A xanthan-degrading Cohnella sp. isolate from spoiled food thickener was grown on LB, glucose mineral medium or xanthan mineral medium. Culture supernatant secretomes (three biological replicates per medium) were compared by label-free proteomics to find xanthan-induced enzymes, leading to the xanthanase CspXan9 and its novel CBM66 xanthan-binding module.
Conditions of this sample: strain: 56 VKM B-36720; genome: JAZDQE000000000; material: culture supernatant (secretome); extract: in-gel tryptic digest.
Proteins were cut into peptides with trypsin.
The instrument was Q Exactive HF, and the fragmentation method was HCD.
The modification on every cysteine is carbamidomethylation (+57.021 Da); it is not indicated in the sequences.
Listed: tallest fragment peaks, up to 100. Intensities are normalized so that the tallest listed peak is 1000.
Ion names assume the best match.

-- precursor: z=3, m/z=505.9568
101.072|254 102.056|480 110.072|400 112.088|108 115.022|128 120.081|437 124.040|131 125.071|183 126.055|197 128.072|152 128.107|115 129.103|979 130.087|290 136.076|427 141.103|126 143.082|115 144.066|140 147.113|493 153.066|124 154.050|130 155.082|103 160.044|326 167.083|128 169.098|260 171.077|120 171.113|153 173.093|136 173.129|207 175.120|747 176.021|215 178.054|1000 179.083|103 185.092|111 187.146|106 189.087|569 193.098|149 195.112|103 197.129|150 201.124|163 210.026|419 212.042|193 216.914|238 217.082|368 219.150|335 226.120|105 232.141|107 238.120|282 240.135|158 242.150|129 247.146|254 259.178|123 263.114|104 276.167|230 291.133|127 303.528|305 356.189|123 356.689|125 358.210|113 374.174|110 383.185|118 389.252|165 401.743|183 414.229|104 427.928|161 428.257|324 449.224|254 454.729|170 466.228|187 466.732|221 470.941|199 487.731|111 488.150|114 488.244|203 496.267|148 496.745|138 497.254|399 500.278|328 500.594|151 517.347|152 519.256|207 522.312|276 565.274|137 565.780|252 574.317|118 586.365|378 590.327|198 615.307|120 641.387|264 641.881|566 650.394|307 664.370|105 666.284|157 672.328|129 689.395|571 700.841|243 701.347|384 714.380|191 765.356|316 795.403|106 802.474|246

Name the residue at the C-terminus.
Residue: arginine (R).

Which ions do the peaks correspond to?
y1 +R at 175.120, y2 +T at 276.167, y3 +L at 389.252, y4 +K at 517.347, y4(2+) at 259.178, y6 +GD at 689.395, y7 +I at 802.474, y7(2+) at 401.743, y9(2+) +LQ at 522.312, y10(2+) +K at 586.365, y11(2+) +Q at 650.394, b2 +SE at 217.082, b6 at 714.380, y11-H2O(2+) at 641.387, y11-NH3(2+) at 641.881, a2 at 189.087, prec-NH3(3+) at 500.278, imm Q at 101.072, imm E at 102.056, imm R-NH3 at 112.088

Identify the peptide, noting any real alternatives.
  SEQKLQIGDKLTR [near certain, 99%]

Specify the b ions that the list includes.
b2 and b6.

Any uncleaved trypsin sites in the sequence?
2 skipped, after K4 and K10.

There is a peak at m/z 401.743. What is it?
m/z 401.743 is due to y7(2+), that is, the last 7 residues (IGDKLTR), charge 2+.

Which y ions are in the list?
y1, y2, y3, y4, y6, y7, y9, y10 and y11.